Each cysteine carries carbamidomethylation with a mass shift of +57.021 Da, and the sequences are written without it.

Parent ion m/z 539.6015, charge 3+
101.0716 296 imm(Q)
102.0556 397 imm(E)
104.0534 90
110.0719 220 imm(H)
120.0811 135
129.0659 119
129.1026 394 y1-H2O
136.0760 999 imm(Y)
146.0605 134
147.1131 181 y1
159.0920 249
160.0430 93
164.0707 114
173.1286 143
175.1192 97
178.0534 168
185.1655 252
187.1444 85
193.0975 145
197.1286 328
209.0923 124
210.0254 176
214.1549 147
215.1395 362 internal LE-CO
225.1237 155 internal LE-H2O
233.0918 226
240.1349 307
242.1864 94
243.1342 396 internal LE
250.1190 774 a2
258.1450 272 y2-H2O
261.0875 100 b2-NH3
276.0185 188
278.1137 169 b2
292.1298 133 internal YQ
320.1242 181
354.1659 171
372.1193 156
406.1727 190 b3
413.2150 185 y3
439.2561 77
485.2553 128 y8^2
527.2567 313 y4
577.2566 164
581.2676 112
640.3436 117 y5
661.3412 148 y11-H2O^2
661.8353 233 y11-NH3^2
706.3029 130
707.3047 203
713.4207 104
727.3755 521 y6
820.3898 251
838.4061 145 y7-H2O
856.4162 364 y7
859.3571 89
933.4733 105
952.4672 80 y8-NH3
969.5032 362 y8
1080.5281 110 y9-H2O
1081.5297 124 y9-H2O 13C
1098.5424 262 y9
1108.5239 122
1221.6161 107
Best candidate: NYQLELESLNHEK [99%]
PTMs: none | Chemical formula: C70H109N19O25 | Bond coverage: 10 of 12 | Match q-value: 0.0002 | Protein: Isoform 3 of Dystonin (DST, Q03001-3) | Location: 1468-1480 | Protein's organism: Homo sapiens | Order not fixed by the main ion series: N1-Y2, H11-E12

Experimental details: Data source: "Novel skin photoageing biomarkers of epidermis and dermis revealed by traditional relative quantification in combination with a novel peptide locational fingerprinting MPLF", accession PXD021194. Species of origin: Homo sapiens. Experimental condition: material: skin epidermis. Digestion: trypsin. Mass spectrometer Q Exactive, fragmentation HCD.